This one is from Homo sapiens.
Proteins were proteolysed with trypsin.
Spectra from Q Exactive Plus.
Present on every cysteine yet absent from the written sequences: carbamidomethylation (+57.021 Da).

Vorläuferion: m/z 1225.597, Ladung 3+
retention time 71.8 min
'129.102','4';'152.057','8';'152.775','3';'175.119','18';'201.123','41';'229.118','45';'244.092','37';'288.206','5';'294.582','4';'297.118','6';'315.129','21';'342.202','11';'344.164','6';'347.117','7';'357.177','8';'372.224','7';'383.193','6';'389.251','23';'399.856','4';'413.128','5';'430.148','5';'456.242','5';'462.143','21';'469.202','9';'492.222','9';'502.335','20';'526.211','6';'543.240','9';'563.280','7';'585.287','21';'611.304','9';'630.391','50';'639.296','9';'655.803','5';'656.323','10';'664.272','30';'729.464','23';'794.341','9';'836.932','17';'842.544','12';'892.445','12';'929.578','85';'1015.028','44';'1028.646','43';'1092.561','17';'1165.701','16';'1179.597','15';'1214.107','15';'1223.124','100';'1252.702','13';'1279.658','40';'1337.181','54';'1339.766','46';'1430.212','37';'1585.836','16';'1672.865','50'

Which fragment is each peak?
ion	m/z
y1 +R	175.119
y2 +L	288.206
y3 +T	389.251
y4 +L	502.335
y5 +Q	630.391
y6 +V	729.464
y7 +L	842.544
y8 +S	929.578
y9 +V	1028.646
y10 +H	1165.701
y12 +SS	1339.766
y14 +MD	1585.836
y15 +S	1672.865
y15++	836.932
y20++	1092.561
y22++ +SS	1179.597
y23++ +S	1223.124
y24++ +I	1279.658
y25++ +D	1337.181
y26++ +W	1430.212
b2 +DL	229.118
b3 +I	342.202
b4 +N	456.242
b5 +E	585.287
b6 +A	656.323
y3-NH3	372.224
y16-NH3++	892.445
y23-H2O++	1214.107
b6-NH3	639.296
a2	201.123
internal NE	244.092
internal NEA-H2O	297.118
internal NEA	315.129
internal CW	347.117
internal INE	357.177
internal CWD	462.143

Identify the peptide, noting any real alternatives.
1) DLINEACWDISSSGVNLQSMDSSHVSLVQLTLR | 99%

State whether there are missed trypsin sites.
Count: 0.

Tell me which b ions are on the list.
b2, b3, b4, b5 and b6.

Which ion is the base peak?
The annotation at m/z 1223.124 is y23++, which stands for the last 23 residues (SSSGVNLQSMDSSHVSLVQLTLR), charge 2+.